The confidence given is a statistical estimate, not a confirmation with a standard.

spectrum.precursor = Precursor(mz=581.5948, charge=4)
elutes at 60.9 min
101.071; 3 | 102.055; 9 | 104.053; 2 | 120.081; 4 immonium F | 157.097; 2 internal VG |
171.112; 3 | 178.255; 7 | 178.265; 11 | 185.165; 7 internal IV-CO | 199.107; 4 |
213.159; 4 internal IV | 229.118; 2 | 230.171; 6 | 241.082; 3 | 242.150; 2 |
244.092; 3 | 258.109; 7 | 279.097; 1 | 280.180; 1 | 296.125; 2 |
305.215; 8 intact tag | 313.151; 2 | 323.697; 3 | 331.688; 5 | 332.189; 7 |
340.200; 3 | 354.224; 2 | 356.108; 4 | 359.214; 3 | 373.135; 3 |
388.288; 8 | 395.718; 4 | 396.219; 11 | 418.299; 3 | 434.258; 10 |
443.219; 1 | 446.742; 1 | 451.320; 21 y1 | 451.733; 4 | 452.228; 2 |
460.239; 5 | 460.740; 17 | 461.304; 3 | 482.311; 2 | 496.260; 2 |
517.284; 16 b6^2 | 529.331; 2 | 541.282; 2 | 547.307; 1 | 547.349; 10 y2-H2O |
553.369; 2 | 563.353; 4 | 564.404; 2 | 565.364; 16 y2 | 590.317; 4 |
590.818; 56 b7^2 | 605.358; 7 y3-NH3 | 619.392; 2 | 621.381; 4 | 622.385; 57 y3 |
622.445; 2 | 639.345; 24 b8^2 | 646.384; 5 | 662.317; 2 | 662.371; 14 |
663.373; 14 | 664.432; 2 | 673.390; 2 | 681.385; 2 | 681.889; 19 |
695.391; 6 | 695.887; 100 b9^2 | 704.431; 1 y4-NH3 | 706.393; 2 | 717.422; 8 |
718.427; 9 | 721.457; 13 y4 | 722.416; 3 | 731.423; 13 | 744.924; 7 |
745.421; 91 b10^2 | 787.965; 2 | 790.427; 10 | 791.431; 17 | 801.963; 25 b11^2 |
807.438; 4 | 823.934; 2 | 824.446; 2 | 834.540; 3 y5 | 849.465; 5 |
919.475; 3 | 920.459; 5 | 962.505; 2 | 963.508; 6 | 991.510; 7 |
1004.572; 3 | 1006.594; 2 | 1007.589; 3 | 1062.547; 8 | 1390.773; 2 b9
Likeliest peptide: VK(tmtpro)DRDDFPIVLVGNK(tmtpro) - secure
Formula: C93[13C]14H177N23[15N]4O29
Mass error: -2.4 ppm
Share of listed intensity explained: 55%
Bond coverage: 9 of 14
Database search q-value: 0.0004
Protein's organism: Mus musculus
Measured neutral mass: 2322.350 Da
Order not shown by the fragments: V1-D6

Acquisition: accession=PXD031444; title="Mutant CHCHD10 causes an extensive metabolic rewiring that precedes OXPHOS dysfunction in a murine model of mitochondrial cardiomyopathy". The sample comes from Mus musculus. Experimental condition: material: heart. Digestion of the proteins employed trypsin. The measurements used Orbitrap Fusion Lumos as the mass spectrometer and HCD for fragmentation.